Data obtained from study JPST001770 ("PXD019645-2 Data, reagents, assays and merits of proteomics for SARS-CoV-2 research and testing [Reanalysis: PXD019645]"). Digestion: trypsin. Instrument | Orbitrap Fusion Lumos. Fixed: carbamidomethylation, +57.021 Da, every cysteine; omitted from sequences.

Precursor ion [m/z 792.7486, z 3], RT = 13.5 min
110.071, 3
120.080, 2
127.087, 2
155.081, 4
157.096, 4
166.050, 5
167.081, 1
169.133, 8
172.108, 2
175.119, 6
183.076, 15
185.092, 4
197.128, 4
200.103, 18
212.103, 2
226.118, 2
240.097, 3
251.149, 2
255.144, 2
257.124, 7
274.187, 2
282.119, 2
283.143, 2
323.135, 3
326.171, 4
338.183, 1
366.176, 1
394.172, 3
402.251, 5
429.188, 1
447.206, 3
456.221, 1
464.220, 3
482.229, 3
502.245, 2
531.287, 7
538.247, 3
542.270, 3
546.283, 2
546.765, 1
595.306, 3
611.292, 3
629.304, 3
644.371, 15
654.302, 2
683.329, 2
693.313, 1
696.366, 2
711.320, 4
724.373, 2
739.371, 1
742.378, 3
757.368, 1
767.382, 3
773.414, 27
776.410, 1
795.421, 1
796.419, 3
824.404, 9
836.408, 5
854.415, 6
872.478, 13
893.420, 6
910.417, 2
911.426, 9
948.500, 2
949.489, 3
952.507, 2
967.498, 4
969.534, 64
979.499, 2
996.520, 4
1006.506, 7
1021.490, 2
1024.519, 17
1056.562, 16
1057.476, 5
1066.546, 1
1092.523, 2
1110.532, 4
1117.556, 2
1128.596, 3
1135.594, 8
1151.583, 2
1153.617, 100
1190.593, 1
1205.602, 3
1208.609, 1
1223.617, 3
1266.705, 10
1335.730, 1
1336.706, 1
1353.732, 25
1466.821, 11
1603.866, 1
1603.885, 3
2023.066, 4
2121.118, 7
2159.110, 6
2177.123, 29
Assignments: 110.071 Imm-H, 120.080 Imm-F, 127.087 internal GP-CO, 155.081 internal GP, 157.096 internal PS-CO, 167.081 internal PS-H2O, 169.133 internal PV-CO, 172.108 a2, 175.119 y1, 183.076 b2-NH3, 185.092 internal PS, 197.128 internal PV, 200.103 b2, 212.103 internal GPG, 226.118 internal PGA, 240.097 b3-NH3, 251.149 internal HL, 257.124 b3, 274.187 y2, 282.119 internal GSH, 326.171 internal PVE, 338.183 internal SHL, 394.172 b5-NH3, 402.251 y3, 429.188 internal FGSH, 464.220 b6-H2O, 482.229 b6, 531.287 y4, 546.765 b12-H2O(2+), 611.292 b7-H2O, 629.304 b7, 644.371 y5, 773.414 y6, 872.478 y7, 910.417 b10, 952.507 y8-NH3, 969.534 y8, 1056.562 y9, 1092.523 b12-H2O, 1110.532 b12, 1153.617 y10, 1205.602 b13-H2O, 1223.617 b13, 1266.705 y11, 1335.730 y12-H2O, 1336.706 y12-NH3, 1353.732 y12, 1466.821 y13, 1603.885 y14, 2023.066 y19, 2159.110 y21-H2O, 2177.123 y21
Putative IDs:
* AQGPGAFGSHLSLPSPVELEQVR, almost certain
PTMs: none
Formula: C105H166N30O33
Precursor error: +0.3 ppm
Intensity explained: 74%
Cleavages seen: 19 of 22
Precursor neutral mass: 2375.224 Da
Order not fixed by the main ion series: A1-Q2, G5-A6, G8-S9